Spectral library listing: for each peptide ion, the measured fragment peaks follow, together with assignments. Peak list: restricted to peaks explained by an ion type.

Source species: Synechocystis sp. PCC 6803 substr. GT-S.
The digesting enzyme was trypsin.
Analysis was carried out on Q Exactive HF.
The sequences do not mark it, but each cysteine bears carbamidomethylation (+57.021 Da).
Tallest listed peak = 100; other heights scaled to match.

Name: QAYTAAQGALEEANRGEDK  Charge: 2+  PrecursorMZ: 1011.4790
(147.113 2)(y1) (172.107 2)(a2) (200.103 5)(b2)
(262.139 4)(y2) (363.166 8)(b3) (446.203 2)(b4-H2O)
(447.188 3)(b4-NH3) (448.204 3)(y4) (464.215 3)(b4)
(517.242 4)(b5-H2O) (518.226 5)(b5-NH3) (535.250 4)(b5)
(588.274 2)(b6-H2O) (589.261 4)(b6-NH3) (604.307 2)(y5)
(606.287 4)(b6) (708.837 2)(y13^2+) (716.332 2)(b7-H2O)
(717.324 2)(b7-NH3) (718.348 3)(y6) (734.343 3)(b7)
(744.361 2)(y14^2+) (774.346 2)(b8-NH3) (779.878 3)(y15^2+)
(789.385 4)(y7) (791.371 2)(b8) (830.400 5)(y16^2+)
(845.384 2)(b9-NH3) (862.406 2)(b9) (911.933 9)(y17^2+)
(918.429 6)(y8) (929.423 4)(b18-H2O^2+) (938.425 4)(b18^2+)
(947.453 3)(y18^2+) (1002.479 29)(precursor-H2O^2+) (1002.970 100)(precursor-NH3^2+)
(1047.469 6)(y9) (1143.525 1)(y10-NH3) (1160.548 8)(y10)
(1231.590 5)(y11) (1271.581 2)(y12-NH3) (1288.613 19)(y12)
(1399.651 4)(y13-NH3) (1416.672 11)(y13) (1487.709 12)(y14)
(1558.750 7)(y15) (1659.802 7)(y16) (1822.850 2)(y17)
Estimated confidence: 99%

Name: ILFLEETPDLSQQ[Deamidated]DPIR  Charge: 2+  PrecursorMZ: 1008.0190
(175.120 6)(y1) (199.180 9)(a2) (227.175 30)(b2)
(233.165 8)(internal LF-CO) (243.134 5)(internal LE) (261.159 10)(internal LF)
(342.130 3)(internal Q[Deamidated]DP) (360.141 3)(internal EET) (372.177 7)(internal LEE)
(374.243 34)(b3) (385.255 29)(y3) (390.201 8)(internal FLE)
(473.227 3)(internal LEET) (487.330 5)(b4) (500.283 5)(y4)
(503.286 12)(internal LFLE) (519.245 6)(internal FLEE) (585.292 4)(y10^2+)
(588.375 3)(a5) (616.374 5)(b5) (629.326 3)(y5)
(745.406 6)(b6) (757.383 5)(y6) (828.448 6)(b7-H2O)
(844.418 12)(y7) (846.465 6)(b7) (957.502 11)(y8)
(999.520 3)(precursor-NH3^2+) (1072.527 3)(y9) (1169.583 100)(y10)
(1270.631 33)(y11) (1381.662 6)(y12-H2O) (1399.673 27)(y12)
(1510.693 5)(y13-H2O) (1528.715 28)(y13) (1641.807 9)(y14)
(1788.872 4)(y15)
Estimated confidence: 95%